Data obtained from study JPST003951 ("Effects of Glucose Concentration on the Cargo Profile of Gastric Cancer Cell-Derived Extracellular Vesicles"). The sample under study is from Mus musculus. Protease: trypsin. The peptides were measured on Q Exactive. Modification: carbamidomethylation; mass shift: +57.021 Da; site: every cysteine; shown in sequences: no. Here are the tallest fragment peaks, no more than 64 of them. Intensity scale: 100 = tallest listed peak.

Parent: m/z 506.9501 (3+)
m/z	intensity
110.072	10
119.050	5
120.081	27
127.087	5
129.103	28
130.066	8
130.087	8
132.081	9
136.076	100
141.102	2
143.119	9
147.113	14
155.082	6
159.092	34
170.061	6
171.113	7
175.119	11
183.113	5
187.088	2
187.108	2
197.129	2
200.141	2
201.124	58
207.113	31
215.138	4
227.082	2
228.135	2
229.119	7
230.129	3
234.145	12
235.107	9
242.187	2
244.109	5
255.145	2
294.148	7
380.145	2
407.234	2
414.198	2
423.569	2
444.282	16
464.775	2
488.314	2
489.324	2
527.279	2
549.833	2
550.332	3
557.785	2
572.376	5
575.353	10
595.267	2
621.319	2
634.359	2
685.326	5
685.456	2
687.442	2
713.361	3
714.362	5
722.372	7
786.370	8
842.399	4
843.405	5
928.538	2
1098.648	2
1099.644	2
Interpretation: YAWGLNELKPISK (99%)
Mods: none
Calculated mass: 1517.8242 Da
Error: +2.8 ppm
Intensity explained: 66%
Bonds covered: 8 of 12
Fragment annotation: 129.103 y1-18, 130.087 y1-17, 136.076 imm Y, 143.119 int. GL-28, 147.113 y1, 159.092 imm W, 171.113 int. GL, 183.113 int. IS-18, 200.141 int. LN-28, 201.124 int. IS, 207.113 a2, 228.135 int. LN, 234.145 y2, 235.107 b2, 242.187 int. LK, 244.109 int. WG, 414.198 int. GLNE, 444.282 y4, 464.775 y8^2+, 549.833 y10^2+, 550.332 y10^2+ iso1, 572.376 y5, 634.359 y11-17^2+, 685.456 y6, 928.538 y8, 1098.648 y10, 1099.644 y10 iso1